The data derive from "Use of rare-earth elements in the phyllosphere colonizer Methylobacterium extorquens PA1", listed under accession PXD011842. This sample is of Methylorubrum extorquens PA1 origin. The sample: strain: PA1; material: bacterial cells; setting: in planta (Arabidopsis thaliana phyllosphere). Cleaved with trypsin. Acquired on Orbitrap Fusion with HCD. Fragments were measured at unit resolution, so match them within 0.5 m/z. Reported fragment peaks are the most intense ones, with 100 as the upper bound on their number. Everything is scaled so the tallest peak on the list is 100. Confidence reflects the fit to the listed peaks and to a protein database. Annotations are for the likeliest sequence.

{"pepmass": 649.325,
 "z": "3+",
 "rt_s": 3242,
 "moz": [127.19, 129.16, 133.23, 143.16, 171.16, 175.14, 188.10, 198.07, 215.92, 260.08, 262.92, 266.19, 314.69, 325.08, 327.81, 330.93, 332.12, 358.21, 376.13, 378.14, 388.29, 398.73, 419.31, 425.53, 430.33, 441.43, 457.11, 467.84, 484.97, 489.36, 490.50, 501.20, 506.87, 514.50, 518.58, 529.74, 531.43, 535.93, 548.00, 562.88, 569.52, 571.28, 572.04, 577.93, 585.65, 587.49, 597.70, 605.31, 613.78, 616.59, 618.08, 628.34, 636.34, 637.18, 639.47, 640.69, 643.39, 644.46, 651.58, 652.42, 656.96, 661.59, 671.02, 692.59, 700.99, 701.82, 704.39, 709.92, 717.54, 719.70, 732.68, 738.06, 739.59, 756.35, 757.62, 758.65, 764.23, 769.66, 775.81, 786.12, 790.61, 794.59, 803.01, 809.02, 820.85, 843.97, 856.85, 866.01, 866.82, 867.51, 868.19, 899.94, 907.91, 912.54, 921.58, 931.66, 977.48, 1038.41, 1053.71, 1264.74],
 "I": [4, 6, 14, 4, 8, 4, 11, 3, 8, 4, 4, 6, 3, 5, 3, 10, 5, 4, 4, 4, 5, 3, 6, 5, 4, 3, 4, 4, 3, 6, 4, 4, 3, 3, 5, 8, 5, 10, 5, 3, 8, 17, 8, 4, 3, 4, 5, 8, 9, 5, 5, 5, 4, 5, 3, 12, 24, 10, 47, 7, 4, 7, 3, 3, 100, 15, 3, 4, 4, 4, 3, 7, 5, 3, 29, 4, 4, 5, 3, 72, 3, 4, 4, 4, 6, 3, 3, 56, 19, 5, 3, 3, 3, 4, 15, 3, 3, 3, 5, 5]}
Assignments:
  175.14 y1 +R
  330.93 y2 +R
  531.43 y4 +EA
  535.93 y9^2+
  571.28 y10^2+ +A
  651.58 y11^2+ +C[+57.0215]
  700.99 y12^2+ +V
  757.62 y13^2+ +I
  786.12 y14^2+ +G
  866.01 y15^2+ +C[+57.0215]
  376.13 b3 +NTC[+57.0215]
  188.10 a2
  643.39 p-18^3+
Candidate: NTC[+57.0215]GIVC[+57.0215]APITLDEARR (99%)
Mods: carbamidomethylation on C3 and carbamidomethylation on C7
Molecular formula: C79H136N26O27S2
Explained intensity: 46%
Bonds covered: 10 of 16